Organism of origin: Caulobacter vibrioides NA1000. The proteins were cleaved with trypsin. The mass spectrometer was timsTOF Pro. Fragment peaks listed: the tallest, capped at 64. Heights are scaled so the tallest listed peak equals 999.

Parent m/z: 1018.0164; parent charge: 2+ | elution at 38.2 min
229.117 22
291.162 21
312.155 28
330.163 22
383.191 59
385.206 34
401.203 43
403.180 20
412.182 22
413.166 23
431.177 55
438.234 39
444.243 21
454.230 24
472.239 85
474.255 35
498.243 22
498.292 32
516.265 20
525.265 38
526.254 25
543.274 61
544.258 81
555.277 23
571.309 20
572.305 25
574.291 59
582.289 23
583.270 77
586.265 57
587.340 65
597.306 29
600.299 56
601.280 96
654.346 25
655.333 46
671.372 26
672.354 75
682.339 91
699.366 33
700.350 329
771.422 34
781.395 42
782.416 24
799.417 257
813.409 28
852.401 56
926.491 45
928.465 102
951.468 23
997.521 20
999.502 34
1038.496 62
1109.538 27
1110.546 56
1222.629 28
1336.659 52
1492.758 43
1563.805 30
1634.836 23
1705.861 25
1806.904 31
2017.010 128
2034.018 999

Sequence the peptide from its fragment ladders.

The precursor's neutral mass is 2034.018 Da, given m/z 1018.0164 and charge 2+.

The y series goes from the C-terminus, and its starting value is water plus a proton (19.018):
y ion 291.162: +272.144 = residues left unassigned
y ion 438.234: +147.072 = F
y ion 852.401: +414.167 = residues left unassigned
y ion 951.468: +99.067 = V
y ion 1038.496: +87.028 = S
y ion 1109.538: +71.042 = A
y ion 1222.629: +113.091 = L/I
y ion 1336.659: +114.030 = N
y ion 1492.758: +156.099 = tentatively R, or G + V, order unknown
y ion 1563.805: +71.047 = A
y ion 1634.836: +71.031 = A
y ion 1705.861: +71.025 = A
y ion 1806.904: +101.043 = T
Last y ion to whole peptide (MH+): 228.12 = tentatively D + L/I, or E + V, order unknown

We read the b series from the N-terminus, starting from a proton (1.007):
b2 229.117: +228.110 = tentatively D + L/I, or E + V, or M + P, order unknown
b3 330.163: +101.046 = T
b4 401.203: +71.040 = A
b5 472.239: +71.036 = A
b6 543.274: +71.035 = A
b7 600.299: +57.025 = G
b8 699.366: +99.067 = V
b9 813.409: +114.043 = N
b10 926.491: +113.082 = L/I
b11 997.521: +71.030 = A

Combined: [228.110 Da]TAAAGVNLASV[414.167 Da]F[272.144 Da]. These steps give only the mass of each gap. I and L are not distinguished.

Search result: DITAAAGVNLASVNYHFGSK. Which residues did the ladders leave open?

- DI: calculated 228.111, observed 228.110
- NYH: calculated 414.165, observed 414.167
- GSK: calculated 272.148, observed 272.144
Its calculated mass is 2034.017 Da, and the precursor gives 2034.018.

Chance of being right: 99%
Identified fragments:
- 799.417: b16^2+
- 472.239: b5
- 1038.496: y9
- 543.274: b6
- 383.191: b4-H2O
- 600.299: b7
- 852.401: y7
- 1336.659: y12
- 926.491: b10
- 401.203: b4
- 1492.758: y14
- 438.234: y4
- 525.265: b6-H2O
- 699.366: b8
- 1806.904: y18
- 1563.805: y15
- 813.409: b9
- 1222.629: y11
- 312.155: b3-H2O
- 1109.538: y10
- 671.372: a8
- 1705.861: y17
- 572.305: a7
- 454.230: b5-H2O
- 582.289: b7-H2O
- 555.277: y10^2+
- 951.468: y8
- 1634.836: y16
- 330.163: b3
- 229.117: b2
- 291.162: y3
- 444.243: a5
- 997.521: b11